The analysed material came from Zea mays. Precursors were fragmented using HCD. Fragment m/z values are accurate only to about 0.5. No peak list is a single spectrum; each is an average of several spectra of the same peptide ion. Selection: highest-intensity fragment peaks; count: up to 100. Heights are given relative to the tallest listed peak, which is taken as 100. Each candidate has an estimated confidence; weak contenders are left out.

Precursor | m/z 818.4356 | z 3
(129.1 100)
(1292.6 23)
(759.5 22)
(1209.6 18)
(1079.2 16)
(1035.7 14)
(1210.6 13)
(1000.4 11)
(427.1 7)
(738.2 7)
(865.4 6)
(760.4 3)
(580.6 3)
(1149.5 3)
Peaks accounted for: 865.4 -> y_8, 1292.6 -> y_12, 759.5 -> y_14++, 1035.7 -> y_18++, 1079.2 -> y_19++, 129.1 -> y_1-H2O
Ranking: {"AKPSLFEYPKPTTQQTTTSTVK": 0.60}